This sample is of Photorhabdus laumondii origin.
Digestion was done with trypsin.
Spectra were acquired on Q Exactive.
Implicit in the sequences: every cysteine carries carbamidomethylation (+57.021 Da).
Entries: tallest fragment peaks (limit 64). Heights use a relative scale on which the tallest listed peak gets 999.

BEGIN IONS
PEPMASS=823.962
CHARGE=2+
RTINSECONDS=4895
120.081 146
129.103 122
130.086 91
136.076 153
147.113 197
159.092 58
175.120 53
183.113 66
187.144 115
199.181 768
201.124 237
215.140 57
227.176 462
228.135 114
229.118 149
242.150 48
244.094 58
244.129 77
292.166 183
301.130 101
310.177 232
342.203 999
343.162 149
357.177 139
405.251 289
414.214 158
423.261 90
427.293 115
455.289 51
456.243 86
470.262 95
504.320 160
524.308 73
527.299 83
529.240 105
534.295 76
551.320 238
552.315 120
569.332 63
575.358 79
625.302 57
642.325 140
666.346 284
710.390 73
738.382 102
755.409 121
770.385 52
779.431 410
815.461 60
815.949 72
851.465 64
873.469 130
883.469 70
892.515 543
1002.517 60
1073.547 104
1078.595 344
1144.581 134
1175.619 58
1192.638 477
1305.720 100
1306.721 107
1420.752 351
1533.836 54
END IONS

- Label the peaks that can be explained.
    342.203 b3
  199.181 a2
  892.515 y7
  1192.638 y9
  227.176 b2
  779.431 y6
  1420.752 y11
  1078.595 y8
  405.251 y3-H2O
  666.346 y5
  551.320 y4
  201.124 internal-LD-CO
  310.177 y2
  147.113 y1
  292.166 y2-H2O
  414.214 internal-INW
  136.076 imm. Y
  229.118 internal-LD
  343.162 internal-DIN
  357.177 internal-LDQ
  129.103 y1-H2O
  755.409 b6
  552.315 y4 isotope
  427.293 a4
  228.135 internal-IN
  1306.721 y10 isotope
  529.240 internal-DINW
  738.382 b6-NH3
  301.130 internal-NW
  1305.720 y10
  470.262 internal-LLDQ
  130.086 y1-NH3
  423.261 y3
  456.243 internal-LDIN
  527.299 internal-INWL
  534.295 y4-NH3
  851.465 b7-NH3
  569.332 b5
  159.092 imm. W
  244.094 internal-DQ
  1175.619 y9-NH3
  1533.836 y12
  455.289 b4
  242.150 internal-QI

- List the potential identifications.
  ILDINWLLDQIYK 0.99

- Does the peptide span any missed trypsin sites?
  None.